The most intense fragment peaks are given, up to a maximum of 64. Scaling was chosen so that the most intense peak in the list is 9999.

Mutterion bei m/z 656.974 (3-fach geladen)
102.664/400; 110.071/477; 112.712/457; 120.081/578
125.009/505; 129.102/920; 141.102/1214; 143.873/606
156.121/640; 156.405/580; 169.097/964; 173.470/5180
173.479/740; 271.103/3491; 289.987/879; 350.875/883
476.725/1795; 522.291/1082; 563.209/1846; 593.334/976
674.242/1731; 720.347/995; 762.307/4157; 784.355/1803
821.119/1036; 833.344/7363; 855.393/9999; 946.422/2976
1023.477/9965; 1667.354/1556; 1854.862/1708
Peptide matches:
1. APPEVVM(+15.99)DPALAAQYEHD, probability 90%
Calculated mass: 1967.8935 Da | Intensity explained: 69% | Bond coverage: 8 of 17 | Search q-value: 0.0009 | Protein match: GTP-binding nuclear protein Ran (RAN, P62826) | Residues: 183-200 | Species: Homo sapiens | Order not fixed by the main ion series: A1-P2, P3-V6, M7-D8, P9-A10, A13-Q14, Y15-E16, H17-D18
Explained peaks: 271.10 (y2), 563.21 (y4), 762.31 (y6), 833.34 (y7), 946.42 (y8), 169.10 (b2), 593.33 (b6), 855.39 (b8), 1023.48 (b10), 674.24 (y5-NH3), 141.10 (a2), 522.29 (internal PPEVV), 110.07 (H immonium)

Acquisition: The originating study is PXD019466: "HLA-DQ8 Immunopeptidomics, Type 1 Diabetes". Species: Homo sapiens. Peptides presented by HLA-DQ8 were immunopurified from one EBV-transformed B lymphoblastoid cell line to identify linear, spliced and modified peptides. The design is a single sample split into HPLC fractions, with no comparison between conditions. Sample details: material: B lymphoblastoid cells (EBV-transformed), HLA-DQ8 immunopurified peptides; extract: anti-HLA-DQ immunoaffinity, acid elution. Measurement was carried out with no protease digestion. Instrument = Orbitrap Fusion.